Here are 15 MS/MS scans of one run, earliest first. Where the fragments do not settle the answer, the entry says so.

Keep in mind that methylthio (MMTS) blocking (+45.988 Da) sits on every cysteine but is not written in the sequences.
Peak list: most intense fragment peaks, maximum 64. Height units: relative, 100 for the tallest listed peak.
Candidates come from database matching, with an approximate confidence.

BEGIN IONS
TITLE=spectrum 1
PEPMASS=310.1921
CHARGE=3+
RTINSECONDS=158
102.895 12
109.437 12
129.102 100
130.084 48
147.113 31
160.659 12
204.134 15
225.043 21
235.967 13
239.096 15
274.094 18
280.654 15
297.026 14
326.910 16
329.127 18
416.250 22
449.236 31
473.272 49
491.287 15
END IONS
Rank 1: not identified

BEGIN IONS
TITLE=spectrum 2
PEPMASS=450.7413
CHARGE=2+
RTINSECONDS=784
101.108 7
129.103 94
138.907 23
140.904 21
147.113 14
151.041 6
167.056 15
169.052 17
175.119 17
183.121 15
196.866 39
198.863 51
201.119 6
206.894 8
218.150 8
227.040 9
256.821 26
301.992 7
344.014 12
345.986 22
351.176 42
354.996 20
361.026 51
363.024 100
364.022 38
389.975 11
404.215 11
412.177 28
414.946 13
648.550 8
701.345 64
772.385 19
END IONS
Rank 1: KAPAEGEAK
Certainty: highly likely
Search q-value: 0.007
Explained peaks: 147.113 -> y1 | 218.150 -> y2 | 404.215 -> y4 | 701.345 -> y7 | 351.176 -> y7 2+ | 772.385 -> y8 | 129.103 -> y1-H2O | 101.108 -> a1

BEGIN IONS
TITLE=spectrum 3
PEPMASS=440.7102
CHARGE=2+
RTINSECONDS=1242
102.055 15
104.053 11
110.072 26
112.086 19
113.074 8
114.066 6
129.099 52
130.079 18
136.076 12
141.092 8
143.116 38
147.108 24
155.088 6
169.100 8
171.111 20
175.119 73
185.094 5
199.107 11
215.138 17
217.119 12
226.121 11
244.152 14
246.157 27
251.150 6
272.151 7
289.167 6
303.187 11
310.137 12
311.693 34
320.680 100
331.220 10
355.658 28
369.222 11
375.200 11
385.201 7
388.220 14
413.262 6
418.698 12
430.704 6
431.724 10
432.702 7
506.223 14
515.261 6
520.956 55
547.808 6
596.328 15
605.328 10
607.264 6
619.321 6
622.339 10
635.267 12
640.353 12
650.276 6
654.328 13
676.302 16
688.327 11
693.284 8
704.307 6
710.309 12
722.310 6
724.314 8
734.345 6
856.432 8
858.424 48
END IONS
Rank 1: unassigned

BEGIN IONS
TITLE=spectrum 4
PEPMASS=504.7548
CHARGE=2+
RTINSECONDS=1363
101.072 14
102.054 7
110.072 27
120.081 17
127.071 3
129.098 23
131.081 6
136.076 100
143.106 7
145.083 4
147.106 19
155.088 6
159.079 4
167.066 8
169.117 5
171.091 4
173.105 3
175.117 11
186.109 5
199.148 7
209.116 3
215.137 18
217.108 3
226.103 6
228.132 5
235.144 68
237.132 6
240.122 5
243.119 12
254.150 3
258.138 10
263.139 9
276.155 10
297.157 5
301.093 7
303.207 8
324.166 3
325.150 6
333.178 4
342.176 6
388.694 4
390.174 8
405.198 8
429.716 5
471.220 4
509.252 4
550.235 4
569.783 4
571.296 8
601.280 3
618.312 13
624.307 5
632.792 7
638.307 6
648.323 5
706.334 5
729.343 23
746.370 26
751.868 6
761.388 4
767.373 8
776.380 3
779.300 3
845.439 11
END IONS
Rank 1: YVQNVEEK
Certainty: more likely than not
Explained peaks: 276.155 -> y2 | 405.198 -> y3 | 618.312 -> y5 | 746.370 -> y6 | 845.439 -> y7 | 263.139 -> b2 | 601.280 -> y5-NH3 | 729.343 -> y6-NH3 | 235.144 -> a2 | 342.176 -> int. VQN | 471.220 -> int. QNVE | 101.072 -> imm. Q | 102.054 -> imm. E | 136.076 -> imm. Y

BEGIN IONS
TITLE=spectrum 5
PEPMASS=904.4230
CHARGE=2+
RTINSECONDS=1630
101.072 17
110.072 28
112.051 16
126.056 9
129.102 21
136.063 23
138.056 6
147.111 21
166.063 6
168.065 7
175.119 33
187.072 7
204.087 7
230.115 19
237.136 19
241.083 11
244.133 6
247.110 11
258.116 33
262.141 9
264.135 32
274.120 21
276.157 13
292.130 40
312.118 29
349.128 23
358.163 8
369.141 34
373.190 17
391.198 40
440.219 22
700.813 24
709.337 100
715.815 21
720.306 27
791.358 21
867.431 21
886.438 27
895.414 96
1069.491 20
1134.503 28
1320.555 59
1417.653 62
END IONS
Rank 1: QYVPNHSDSAPHNVDK
Certainty: highly likely
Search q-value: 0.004
Explained peaks: 147.111 -> y1 | 262.141 -> y2 | 867.431 -> y8 | 1069.491 -> y10 | 1417.653 -> y13 | 709.337 -> y13 2+ | 292.130 -> b2 | 391.198 -> b3 | 129.102 -> y1-H2O | 244.133 -> y2-H2O | 700.813 -> y13-NH3 2+ | 274.120 -> b2-H2O | 373.190 -> b3-H2O | 715.815 -> b13-NH3 2+ | 101.072 -> a1 | 264.135 -> a2 | 895.414 -> parent-H2O 2+ | 110.072 -> imm. H

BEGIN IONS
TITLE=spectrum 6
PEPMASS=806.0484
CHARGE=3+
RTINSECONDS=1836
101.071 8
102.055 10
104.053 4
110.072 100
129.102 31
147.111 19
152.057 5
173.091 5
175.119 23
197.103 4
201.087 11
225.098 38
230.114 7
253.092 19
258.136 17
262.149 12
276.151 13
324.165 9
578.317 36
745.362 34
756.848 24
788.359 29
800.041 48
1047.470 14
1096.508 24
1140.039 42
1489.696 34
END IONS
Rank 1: HSVSSAETQPAKEDGKEMEVEK
Certainty: highly likely
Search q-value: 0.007
Explained peaks: 147.111 -> y1 | 276.151 -> y2 | 1489.696 -> y13 | 745.362 -> y13 2+ | 1096.508 -> y20 2+ | 1140.039 -> y21 2+ | 225.098 -> b2 | 324.165 -> b3 | 129.102 -> y1-H2O | 1047.470 -> y9-NH3 | 197.103 -> a2 | 800.041 -> parent-H2O 3+ | 173.091 -> int. AE-CO | 201.087 -> int. AE | 230.114 -> int. TQ | 101.071 -> imm. Q | 102.055 -> imm. E | 104.053 -> imm. M | 110.072 -> imm. H

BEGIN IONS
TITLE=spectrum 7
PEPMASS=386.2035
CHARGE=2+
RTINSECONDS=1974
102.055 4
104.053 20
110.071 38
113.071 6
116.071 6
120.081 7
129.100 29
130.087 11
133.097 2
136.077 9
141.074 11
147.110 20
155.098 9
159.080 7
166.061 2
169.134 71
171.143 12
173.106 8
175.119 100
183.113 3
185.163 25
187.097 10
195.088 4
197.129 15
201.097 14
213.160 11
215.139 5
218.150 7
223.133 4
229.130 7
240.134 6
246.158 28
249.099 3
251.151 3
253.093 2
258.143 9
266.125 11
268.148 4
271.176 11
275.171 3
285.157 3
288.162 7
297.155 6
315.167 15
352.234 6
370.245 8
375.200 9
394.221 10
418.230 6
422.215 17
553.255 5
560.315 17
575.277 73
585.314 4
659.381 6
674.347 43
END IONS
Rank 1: no reliable match

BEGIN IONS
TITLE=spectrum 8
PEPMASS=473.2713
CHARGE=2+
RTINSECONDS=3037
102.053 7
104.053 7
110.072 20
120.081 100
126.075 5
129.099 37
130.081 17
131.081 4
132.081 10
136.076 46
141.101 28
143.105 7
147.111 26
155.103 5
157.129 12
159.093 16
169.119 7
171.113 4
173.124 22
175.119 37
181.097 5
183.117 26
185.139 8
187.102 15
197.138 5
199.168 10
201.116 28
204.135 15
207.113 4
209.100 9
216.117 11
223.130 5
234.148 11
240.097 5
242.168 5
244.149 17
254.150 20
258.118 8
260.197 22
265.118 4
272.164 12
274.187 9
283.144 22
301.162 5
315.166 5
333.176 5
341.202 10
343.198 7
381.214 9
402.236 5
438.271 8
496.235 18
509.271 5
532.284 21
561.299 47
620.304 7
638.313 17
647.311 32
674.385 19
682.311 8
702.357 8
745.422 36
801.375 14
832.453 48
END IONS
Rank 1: ISAISVAER
Certainty: highly likely
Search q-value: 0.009
Explained peaks: 175.119 -> y1 | 561.299 -> y5 | 674.385 -> y6 | 745.422 -> y7 | 832.453 -> y8 | 272.164 -> b3 | 254.150 -> b3-H2O

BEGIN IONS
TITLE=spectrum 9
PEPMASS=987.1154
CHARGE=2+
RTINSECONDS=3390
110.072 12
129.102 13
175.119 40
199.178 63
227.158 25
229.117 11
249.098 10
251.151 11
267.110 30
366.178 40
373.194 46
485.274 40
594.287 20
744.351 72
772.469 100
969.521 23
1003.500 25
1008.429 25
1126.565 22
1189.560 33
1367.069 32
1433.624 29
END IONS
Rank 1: unassigned

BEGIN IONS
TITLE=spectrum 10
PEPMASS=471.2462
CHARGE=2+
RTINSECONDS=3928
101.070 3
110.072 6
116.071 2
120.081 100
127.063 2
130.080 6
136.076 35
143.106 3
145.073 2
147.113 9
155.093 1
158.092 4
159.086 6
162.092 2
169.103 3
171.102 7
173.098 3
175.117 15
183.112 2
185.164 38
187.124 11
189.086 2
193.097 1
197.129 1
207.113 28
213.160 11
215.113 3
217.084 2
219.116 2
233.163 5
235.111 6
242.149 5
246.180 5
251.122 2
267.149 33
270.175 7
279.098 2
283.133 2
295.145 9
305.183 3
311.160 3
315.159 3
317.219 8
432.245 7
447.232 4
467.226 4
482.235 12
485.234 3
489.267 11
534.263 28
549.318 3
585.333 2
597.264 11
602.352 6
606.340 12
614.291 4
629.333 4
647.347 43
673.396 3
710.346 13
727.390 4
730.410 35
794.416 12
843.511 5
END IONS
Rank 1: FFATVGGSR
Certainty: about even
Explained peaks: 175.117 -> y1 | 647.347 -> y7 | 794.416 -> y8 | 295.145 -> b2 | 467.226 -> b4 | 158.092 -> y1-NH3 | 629.333 -> y7-H2O | 267.149 -> a2 | 120.081 -> imm. F

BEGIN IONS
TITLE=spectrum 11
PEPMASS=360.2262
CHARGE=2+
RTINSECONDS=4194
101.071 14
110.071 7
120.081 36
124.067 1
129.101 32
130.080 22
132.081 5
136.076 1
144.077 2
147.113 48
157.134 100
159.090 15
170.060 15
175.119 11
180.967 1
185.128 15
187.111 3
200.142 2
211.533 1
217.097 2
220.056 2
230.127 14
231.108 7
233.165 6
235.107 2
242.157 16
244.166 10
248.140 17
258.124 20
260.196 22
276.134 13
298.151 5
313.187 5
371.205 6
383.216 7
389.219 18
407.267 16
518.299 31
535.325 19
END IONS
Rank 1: no peptide assigned

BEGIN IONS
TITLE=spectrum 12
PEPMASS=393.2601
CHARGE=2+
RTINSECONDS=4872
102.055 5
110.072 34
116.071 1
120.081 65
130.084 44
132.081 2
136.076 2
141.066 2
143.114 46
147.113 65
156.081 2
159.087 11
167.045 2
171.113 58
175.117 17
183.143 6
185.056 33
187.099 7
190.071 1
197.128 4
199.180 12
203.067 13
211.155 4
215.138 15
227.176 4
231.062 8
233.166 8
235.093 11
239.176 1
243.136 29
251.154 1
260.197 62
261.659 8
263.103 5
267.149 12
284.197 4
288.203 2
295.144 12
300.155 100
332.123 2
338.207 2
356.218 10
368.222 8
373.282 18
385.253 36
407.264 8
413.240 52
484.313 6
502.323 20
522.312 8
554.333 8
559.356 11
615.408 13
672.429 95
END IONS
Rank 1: IGIEIIK
Certainty: highly likely
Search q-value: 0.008
Explained peaks: 147.113 -> y1 | 260.197 -> y2 | 373.282 -> y3 | 502.323 -> y4 | 615.408 -> y5 | 672.429 -> y6 | 171.113 -> b2 | 284.197 -> b3 | 413.240 -> b4 | 130.084 -> y1-NH3 | 484.313 -> y4-H2O | 199.180 -> int. II-CO | 215.138 -> int. IE-CO | 227.176 -> int. II | 243.136 -> int. IE | 300.155 -> int. GIE | 338.207 -> int. IEI-H2O | 356.218 -> int. IEI | 102.055 -> imm. E

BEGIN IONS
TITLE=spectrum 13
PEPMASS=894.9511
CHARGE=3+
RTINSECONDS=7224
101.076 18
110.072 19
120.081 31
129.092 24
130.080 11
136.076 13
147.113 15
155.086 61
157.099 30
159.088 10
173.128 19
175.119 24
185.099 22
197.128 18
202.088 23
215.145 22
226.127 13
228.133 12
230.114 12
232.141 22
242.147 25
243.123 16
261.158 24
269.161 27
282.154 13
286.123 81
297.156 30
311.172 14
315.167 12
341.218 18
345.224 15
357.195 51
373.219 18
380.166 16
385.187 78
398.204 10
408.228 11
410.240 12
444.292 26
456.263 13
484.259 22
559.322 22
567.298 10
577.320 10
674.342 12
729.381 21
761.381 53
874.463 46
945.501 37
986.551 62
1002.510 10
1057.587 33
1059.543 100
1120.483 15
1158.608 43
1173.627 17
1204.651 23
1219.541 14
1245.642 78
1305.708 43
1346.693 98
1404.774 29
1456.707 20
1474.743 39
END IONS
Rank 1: unknown

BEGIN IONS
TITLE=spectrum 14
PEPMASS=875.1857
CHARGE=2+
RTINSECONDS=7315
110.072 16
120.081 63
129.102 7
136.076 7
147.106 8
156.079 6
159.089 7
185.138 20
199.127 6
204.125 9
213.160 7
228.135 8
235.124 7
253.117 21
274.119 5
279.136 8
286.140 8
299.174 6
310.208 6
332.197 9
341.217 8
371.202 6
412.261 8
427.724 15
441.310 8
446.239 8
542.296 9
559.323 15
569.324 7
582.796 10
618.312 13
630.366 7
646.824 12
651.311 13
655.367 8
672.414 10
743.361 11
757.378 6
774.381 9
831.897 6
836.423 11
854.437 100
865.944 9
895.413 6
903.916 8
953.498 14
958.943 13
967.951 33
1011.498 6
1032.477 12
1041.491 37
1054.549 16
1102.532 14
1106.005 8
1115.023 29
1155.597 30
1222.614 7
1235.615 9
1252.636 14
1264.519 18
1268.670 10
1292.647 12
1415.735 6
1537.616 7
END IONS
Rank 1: not identified

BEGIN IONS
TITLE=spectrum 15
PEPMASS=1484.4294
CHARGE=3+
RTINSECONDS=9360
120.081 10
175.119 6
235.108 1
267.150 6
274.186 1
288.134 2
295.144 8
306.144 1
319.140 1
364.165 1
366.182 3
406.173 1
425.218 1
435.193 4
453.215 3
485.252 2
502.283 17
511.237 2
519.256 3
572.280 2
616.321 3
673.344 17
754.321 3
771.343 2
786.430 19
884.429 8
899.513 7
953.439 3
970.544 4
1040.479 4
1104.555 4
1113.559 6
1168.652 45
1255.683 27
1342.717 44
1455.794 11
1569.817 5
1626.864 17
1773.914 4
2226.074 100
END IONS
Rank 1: unknown

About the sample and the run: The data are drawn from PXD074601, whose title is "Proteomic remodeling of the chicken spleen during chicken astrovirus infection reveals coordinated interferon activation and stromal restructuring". The origin of the sample is Gallus gallus. Experimental condition: strain: specific-pathogen-free White Leghorn; material: spleen; time: 4 days post-infection. The protein sample was treated with trypsin for digestion. Instrument of acquisition: Q Exactive.